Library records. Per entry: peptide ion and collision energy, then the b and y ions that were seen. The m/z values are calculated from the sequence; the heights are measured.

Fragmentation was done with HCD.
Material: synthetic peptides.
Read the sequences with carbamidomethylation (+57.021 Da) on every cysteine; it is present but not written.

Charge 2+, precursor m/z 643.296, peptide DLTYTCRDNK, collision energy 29
<peaks>
147.113 (rel. 0.30) "y1"
229.118 (rel. 0.51) "b2"
261.156 (rel. 0.80) "y2"
330.166 (rel. 0.42) "b3"
478.716 (rel. 0.31) "y7^2"
529.240 (rel. 1.00) "y8^2"
585.782 (rel. 0.75) "y9^2"
692.314 (rel. 0.23) "y5"
793.362 (rel. 0.70) "y6"
910.409 (rel. 0.08) "b7"
956.425 (rel. 0.61) "y7"
1025.436 (rel. 0.59) "b8"
1057.473 (rel. 0.52) "y8"
1139.479 (rel. 0.12) "b9"
</peaks>

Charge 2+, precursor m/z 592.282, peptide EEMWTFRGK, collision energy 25
<peaks>
147.113 (rel. 0.22) "y1"
204.134 (rel. 0.11) "y2"
259.092 (rel. 0.56) "b2"
390.133 (rel. 0.22) "b3"
463.239 (rel. 0.67) "y7^2"
507.304 (rel. 0.33) "y4"
527.761 (rel. 0.22) "y8^2"
608.352 (rel. 1.00) "y5"
794.431 (rel. 0.67) "y6"
925.471 (rel. 0.56) "y7"
</peaks>

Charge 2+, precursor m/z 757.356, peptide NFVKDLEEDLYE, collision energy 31
<peaks>
148.060 (rel. 0.42) "y1"
262.119 (rel. 0.26) "b2"
311.124 (rel. 1.00) "y2"
361.187 (rel. 0.21) "b3"
545.756 (rel. 0.18) "b9^2"
604.309 (rel. 0.09) "b5"
717.393 (rel. 0.11) "b6"
846.436 (rel. 0.10) "b7"
1090.505 (rel. 0.64) "b9"
1203.589 (rel. 0.38) "b10"
</peaks>

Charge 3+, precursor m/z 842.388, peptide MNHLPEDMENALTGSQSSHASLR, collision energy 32
<peaks>
175.119 (rel. 0.15) "y1"
246.091 (rel. 0.02) "b2"
288.203 (rel. 0.03) "y2"
292.169 (rel. 0.04) "y5^2"
335.685 (rel. 0.02) "y6^2"
375.235 (rel. 0.12) "y3"
379.201 (rel. 0.02) "y7^2"
383.150 (rel. 1.00) "b3"
419.182 (rel. 0.03) "b7^2"
446.272 (rel. 0.17) "y4"
484.702 (rel. 0.02) "b8^2"
486.746 (rel. 0.05) "y9^2"
496.234 (rel. 0.36) "b4"
515.257 (rel. 0.07) "y10^2"
549.223 (rel. 0.05) "b9^2"
565.781 (rel. 0.10) "y11^2"
583.331 (rel. 0.12) "y5"
606.245 (rel. 0.10) "b10^2"
622.323 (rel. 0.03) "y12^2"
641.763 (rel. 0.11) "b11^2"
657.842 (rel. 0.02) "y13^2"
670.363 (rel. 0.14) "y6"
714.863 (rel. 0.02) "y14^2"
722.329 (rel. 0.03) "b6"
757.395 (rel. 0.26) "y7"
837.356 (rel. 0.08) "b7"
844.905 (rel. 0.01) "y16^2"
885.454 (rel. 0.13) "y8"
968.396 (rel. 0.06) "b8"
972.486 (rel. 0.17) "y9"
1015.466 (rel. 0.28) "y19^2"
1029.507 (rel. 0.54) "y10"
1072.008 (rel. 0.04) "y20^2"
1097.439 (rel. 0.06) "b9"
1130.555 (rel. 0.68) "y11"
1140.537 (rel. 0.02) "y21^2"
1211.482 (rel. 0.03) "b10"
1243.639 (rel. 0.24) "y12"
1282.519 (rel. 0.10) "b11"
1314.676 (rel. 0.08) "y13"
1395.603 (rel. 0.03) "b12"
1428.719 (rel. 0.07) "y14"
1557.762 (rel. 0.03) "y15"
1855.795 (rel. 0.02) "b17"
</peaks>

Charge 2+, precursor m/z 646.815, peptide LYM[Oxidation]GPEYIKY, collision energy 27
<peaks>
182.081 (rel. 0.10) "y1"
277.155 (rel. 0.37) "b2"
310.176 (rel. 0.68) "y2"
406.713 (rel. 0.02) "y6^2"
423.260 (rel. 0.11) "y3"
424.190 (rel. 0.22) "b3"
481.212 (rel. 0.05) "b4"
508.742 (rel. 0.26) "y8^2"
556.278 (rel. 0.01) "b9^2"
586.324 (rel. 0.12) "y4"
590.273 (rel. 0.29) "y9^2"
707.307 (rel. 0.27) "b6"
715.366 (rel. 0.02) "y5"
812.419 (rel. 0.25) "y6"
869.440 (rel. 0.93) "y7"
983.454 (rel. 0.25) "b8"
1016.476 (rel. 1.00) "y8"
1179.539 (rel. 0.18) "y9"
</peaks>

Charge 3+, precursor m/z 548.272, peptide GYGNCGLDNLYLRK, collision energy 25
<peaks>
221.092 (rel. 0.10) "b2"
278.114 (rel. 0.02) "b3"
303.214 (rel. 0.01) "y2"
403.748 (rel. 0.02) "y6^2"
416.298 (rel. 0.02) "y3"
461.261 (rel. 0.02) "y7^2"
517.803 (rel. 0.01) "y8^2"
546.314 (rel. 0.10) "y9^2"
579.361 (rel. 0.05) "y4"
626.329 (rel. 0.15) "y10^2"
683.351 (rel. 0.10) "y11^2"
692.445 (rel. 0.01) "y5"
711.862 (rel. 1.00) "y12^2"
806.488 (rel. 0.03) "y6"
921.515 (rel. 0.02) "y7"
1091.621 (rel. 0.01) "y9"
</peaks>

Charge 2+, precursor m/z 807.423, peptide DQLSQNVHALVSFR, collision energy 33
<peaks>
175.119 (rel. 0.29) "y1"
244.093 (rel. 1.00) "b2"
322.187 (rel. 0.09) "y2"
357.177 (rel. 0.22) "b3"
409.219 (rel. 0.41) "y3"
415.238 (rel. 0.07) "y7^2"
444.209 (rel. 0.08) "b4"
508.288 (rel. 0.25) "y4"
521.793 (rel. 0.02) "y9^2"
572.267 (rel. 0.03) "b5"
585.823 (rel. 0.02) "y10^2"
621.372 (rel. 0.28) "y5"
629.339 (rel. 0.25) "y11^2"
685.881 (rel. 0.16) "y12^2"
692.409 (rel. 0.47) "y6"
785.379 (rel. 0.10) "b7"
829.468 (rel. 0.75) "y7"
922.438 (rel. 0.10) "b8"
928.536 (rel. 0.23) "y8"
993.475 (rel. 0.07) "b9"
1042.579 (rel. 0.33) "y9"
1106.559 (rel. 0.09) "b10"
1170.638 (rel. 0.18) "y10"
1205.627 (rel. 0.05) "b11"
1257.670 (rel. 0.42) "y11"
1370.754 (rel. 0.10) "y12"
</peaks>

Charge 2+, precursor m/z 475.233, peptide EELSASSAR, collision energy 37
<peaks>
175.119 (rel. 0.21) "y1"
246.156 (rel. 0.04) "y2"
259.092 (rel. 0.26) "b2"
333.188 (rel. 0.11) "y3"
420.220 (rel. 0.42) "y4"
491.257 (rel. 0.48) "y5"
578.289 (rel. 1.00) "y6"
691.373 (rel. 0.41) "y7"
820.416 (rel. 0.02) "y8"
</peaks>

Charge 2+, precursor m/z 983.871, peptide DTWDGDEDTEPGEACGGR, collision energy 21
<peaks>
175.119 (rel. 0.01) "y1"
217.082 (rel. 0.02) "b2"
232.140 (rel. 0.01) "y2"
289.162 (rel. 0.05) "y3"
403.161 (rel. 0.02) "b3"
449.193 (rel. 0.09) "y4"
518.188 (rel. 0.06) "b4"
520.230 (rel. 0.11) "y5"
575.210 (rel. 0.02) "b5"
690.237 (rel. 0.05) "b6"
706.294 (rel. 0.02) "y7"
803.346 (rel. 1.00) "y8"
819.279 (rel. 0.06) "b7"
875.834 (rel. 0.12) "y16^2"
932.389 (rel. 0.13) "y9"
934.306 (rel. 0.06) "b8"
1033.437 (rel. 0.09) "y10"
1035.354 (rel. 0.07) "b9"
1148.464 (rel. 0.09) "y11"
1164.396 (rel. 0.27) "b10"
1277.506 (rel. 0.05) "y12"
1392.533 (rel. 0.02) "y13"
1447.513 (rel. 0.03) "b13"
1449.555 (rel. 0.07) "y14"
1518.550 (rel. 0.02) "b14"
1564.582 (rel. 0.05) "y15"
</peaks>

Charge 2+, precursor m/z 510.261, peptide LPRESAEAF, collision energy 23
<peaks>
166.086 (rel. 0.98) "y1"
237.123 (rel. 0.64) "y2"
327.682 (rel. 0.01) "b6^2"
366.166 (rel. 0.03) "y3"
367.245 (rel. 0.02) "b3"
392.203 (rel. 0.25) "b7^2"
427.722 (rel. 0.65) "b8^2"
453.719 (rel. 0.07) "y8^2"
496.288 (rel. 0.02) "b4"
583.320 (rel. 0.03) "b5"
654.357 (rel. 0.14) "b6"
783.400 (rel. 0.87) "b7"
809.379 (rel. 0.03) "y7"
854.437 (rel. 1.00) "b8"
906.432 (rel. 0.07) "y8"
</peaks>

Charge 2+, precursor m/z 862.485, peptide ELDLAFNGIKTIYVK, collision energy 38
<peaks>
147.113 (rel. 0.64) "y1"
243.134 (rel. 0.21) "b2"
246.181 (rel. 0.46) "y2"
358.161 (rel. 1.00) "b3"
409.245 (rel. 0.43) "y3"
471.245 (rel. 0.11) "b4"
518.313 (rel. 0.08) "y9^2"
522.329 (rel. 0.17) "y4"
542.282 (rel. 0.14) "b5"
591.848 (rel. 0.10) "y10^2"
623.376 (rel. 0.35) "y5"
627.366 (rel. 0.10) "y11^2"
658.366 (rel. 0.04) "b12^2"
689.350 (rel. 0.04) "b6"
751.471 (rel. 0.33) "y6"
860.415 (rel. 0.10) "b8"
864.555 (rel. 0.04) "y7"
921.577 (rel. 0.25) "y8"
973.499 (rel. 0.03) "b9"
1035.620 (rel. 0.22) "y9"
1182.688 (rel. 0.31) "y10"
1202.642 (rel. 0.11) "b11"
1253.725 (rel. 0.21) "y11"
</peaks>